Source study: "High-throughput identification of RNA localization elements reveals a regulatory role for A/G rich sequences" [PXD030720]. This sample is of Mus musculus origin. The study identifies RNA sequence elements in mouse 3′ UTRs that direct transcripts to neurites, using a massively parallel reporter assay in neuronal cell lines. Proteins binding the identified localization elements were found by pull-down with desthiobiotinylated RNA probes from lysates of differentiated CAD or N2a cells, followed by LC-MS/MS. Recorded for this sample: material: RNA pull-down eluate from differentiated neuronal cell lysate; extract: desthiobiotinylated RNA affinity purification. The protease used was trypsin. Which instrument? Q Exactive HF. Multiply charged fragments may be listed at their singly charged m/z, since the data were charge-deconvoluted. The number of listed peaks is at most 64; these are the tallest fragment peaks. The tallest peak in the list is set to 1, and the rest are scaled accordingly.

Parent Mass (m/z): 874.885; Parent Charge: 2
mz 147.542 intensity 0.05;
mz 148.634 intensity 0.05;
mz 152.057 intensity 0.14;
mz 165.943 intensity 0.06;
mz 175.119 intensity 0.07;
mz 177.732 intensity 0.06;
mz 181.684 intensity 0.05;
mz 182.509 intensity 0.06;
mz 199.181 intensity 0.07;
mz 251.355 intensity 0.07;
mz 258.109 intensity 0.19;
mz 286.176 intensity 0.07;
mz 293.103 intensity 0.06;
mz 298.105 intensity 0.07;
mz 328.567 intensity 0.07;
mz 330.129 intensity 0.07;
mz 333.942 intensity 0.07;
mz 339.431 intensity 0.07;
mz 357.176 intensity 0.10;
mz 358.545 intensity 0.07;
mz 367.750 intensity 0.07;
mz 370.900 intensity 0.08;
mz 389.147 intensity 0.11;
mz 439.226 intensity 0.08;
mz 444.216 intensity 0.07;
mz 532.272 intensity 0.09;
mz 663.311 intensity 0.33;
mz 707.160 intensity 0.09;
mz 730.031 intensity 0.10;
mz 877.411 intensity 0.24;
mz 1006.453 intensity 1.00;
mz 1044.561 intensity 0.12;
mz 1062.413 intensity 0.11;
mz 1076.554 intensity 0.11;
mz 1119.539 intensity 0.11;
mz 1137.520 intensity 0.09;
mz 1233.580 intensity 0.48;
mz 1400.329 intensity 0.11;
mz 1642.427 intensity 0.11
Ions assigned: 175.119 y1, 258.109 b3, 330.129 internal-AEE, 357.176 internal-ENL, 532.272 y4, 663.311 y5, 877.411 y7, 1006.453 y8, 1119.539 y9, 1233.580 y10
Sequences that fit:
- ADAEENLEDVMEEVR | 99%
PTMs: none | Calculated mass: 1747.7571 Da | Bond coverage: 8 of 14 | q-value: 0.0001 | Neutral mass: 1747.755 Da | Order taken from the database: A1-A3, D9-V10, E12-V14